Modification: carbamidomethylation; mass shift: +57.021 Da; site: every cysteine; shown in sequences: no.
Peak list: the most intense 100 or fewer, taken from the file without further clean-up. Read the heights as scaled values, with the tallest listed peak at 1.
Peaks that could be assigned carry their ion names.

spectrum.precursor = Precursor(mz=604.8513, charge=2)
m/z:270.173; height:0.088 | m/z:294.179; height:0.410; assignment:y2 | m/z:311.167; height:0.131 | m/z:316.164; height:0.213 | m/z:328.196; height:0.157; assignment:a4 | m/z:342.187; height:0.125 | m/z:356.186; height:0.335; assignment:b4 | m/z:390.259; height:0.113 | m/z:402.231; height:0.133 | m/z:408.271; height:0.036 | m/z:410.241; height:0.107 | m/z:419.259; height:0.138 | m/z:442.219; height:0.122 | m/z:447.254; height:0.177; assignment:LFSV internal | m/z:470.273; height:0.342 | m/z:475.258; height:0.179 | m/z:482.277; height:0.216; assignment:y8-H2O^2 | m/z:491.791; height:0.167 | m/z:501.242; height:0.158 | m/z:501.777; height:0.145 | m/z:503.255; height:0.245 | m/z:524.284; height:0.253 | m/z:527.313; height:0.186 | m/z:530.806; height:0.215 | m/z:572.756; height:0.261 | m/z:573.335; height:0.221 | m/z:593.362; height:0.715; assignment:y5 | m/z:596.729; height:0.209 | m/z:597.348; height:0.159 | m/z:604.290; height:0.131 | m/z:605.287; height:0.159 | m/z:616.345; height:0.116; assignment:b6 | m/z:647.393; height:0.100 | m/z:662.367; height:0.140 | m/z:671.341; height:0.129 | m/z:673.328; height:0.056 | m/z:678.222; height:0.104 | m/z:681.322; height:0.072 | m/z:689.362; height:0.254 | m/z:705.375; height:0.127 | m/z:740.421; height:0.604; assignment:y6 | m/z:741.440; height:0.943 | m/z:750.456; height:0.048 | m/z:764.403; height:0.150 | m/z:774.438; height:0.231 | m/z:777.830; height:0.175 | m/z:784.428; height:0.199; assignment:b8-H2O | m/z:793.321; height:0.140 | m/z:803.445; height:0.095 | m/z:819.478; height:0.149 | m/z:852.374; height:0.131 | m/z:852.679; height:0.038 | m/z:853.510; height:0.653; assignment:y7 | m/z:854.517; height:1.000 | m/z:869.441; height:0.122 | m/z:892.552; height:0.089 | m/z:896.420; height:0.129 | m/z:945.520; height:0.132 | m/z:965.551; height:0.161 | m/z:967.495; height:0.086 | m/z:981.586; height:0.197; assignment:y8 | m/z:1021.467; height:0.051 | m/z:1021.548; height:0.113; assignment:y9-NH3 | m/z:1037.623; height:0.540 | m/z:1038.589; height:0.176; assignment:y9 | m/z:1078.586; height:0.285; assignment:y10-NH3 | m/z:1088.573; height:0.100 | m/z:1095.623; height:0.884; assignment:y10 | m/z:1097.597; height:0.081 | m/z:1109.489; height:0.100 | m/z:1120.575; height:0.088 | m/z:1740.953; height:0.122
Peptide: LGGQLFSVIFK
Certainty: confident
Also possible: none
Monoisotopic mass: 1207.6965 Da; Source protein: 4'-phosphopantetheine phosphatase (Pank4, Q80YV4); Residues: 804-814; Precursor neutral mass: 1207.688 Da; Order taken from the database: S7-I9, F10-K11

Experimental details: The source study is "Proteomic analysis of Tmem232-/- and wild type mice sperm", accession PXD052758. The sample was obtained from Mus musculus. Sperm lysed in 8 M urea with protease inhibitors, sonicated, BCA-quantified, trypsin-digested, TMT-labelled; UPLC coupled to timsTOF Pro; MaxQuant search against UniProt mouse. Experimental condition: material: sperm from caudal epididymis; time: 8 weeks old; multiplexed genotypes: Tmem232 knockout and wild type. The digesting enzyme was trypsin. Acquired on timsTOF Pro. Where isotope peaks gave a fragment's charge, it was converted to its singly charged m/z.